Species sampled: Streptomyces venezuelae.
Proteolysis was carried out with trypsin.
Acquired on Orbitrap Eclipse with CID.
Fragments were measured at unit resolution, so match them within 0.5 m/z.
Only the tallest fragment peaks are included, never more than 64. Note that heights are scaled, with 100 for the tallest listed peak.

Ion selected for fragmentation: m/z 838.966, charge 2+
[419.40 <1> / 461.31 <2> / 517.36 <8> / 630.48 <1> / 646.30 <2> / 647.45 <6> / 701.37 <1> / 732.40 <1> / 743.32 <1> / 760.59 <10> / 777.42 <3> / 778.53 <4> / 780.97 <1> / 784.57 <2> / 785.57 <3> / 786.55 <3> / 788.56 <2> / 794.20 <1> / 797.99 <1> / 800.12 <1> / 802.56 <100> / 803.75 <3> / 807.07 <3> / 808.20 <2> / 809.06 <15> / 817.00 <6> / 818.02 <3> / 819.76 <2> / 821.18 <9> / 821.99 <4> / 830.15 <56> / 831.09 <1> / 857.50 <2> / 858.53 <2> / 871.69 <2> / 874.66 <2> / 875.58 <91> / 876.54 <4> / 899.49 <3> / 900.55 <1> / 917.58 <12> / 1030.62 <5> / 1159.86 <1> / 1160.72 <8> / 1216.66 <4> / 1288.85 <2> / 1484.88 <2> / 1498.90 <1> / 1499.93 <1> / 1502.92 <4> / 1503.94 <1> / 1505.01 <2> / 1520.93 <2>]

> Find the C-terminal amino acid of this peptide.
Arginine, symbol R.

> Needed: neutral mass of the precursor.
Taking the proton mass 1.00728 off the m/z and then multiplying by 2 gives 1675.917 Da.

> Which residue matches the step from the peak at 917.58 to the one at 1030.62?
The step is 113.04; leucine or isoleucine (L/I) has residue mass 113.08 and matches it.

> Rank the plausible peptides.
(+304.21)-RGEIDGVEQLTR
Estimated confidence: almost certain, 99%

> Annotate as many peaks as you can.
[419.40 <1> ? / 461.31 <2> ? / 517.36 <8> y4 / 630.48 <1> b3-NH3 / 646.30 <2> ? / 647.45 <6> b3 / 701.37 <1> ? / 732.40 <1> ? / 743.32 <1> ? / 760.59 <10> b4 / 777.42 <3> ? / 778.53 <4> ? / 780.97 <1> ? / 784.57 <2> ? / 785.57 <3> y7-NH3 / 786.55 <3> ? / 788.56 <2> ? / 794.20 <1> ? / 797.99 <1> ? / 800.12 <1> ? / 802.56 <100> y7 / 803.75 <3> y7 iso1 / 807.07 <3> ? / 808.20 <2> ? / 809.06 <15> ? / 817.00 <6> ? / 818.02 <3> ? / 819.76 <2> ? / 821.18 <9> ? / 821.99 <4> ? / 830.15 <56> precursor-H2O++ / 831.09 <1> ? / 857.50 <2> b5-H2O / 858.53 <2> ? / 871.69 <2> ? / 874.66 <2> ? / 875.58 <91> b5 / 876.54 <4> b5 iso1 / 899.49 <3> y8-H2O / 900.55 <1> ? / 917.58 <12> y8 / 1030.62 <5> y9 / 1159.86 <1> ? / 1160.72 <8> b8 / 1216.66 <4> y11 / 1288.85 <2> b9 / 1484.88 <2> ? / 1498.90 <1> ? / 1499.93 <1> ? / 1502.92 <4> b11 / 1503.94 <1> b11 iso1 / 1505.01 <2> ? / 1520.93 <2> ?]

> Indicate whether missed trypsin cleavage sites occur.
The peptide has 1, after R1.

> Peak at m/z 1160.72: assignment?
m/z 1160.72 is labelled b8, which refers to the first 8 residues (RGEIDGVE), charge 1+.

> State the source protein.
Endonuclease NucS (nucS, A0A5P2B467), residues 181 to 192.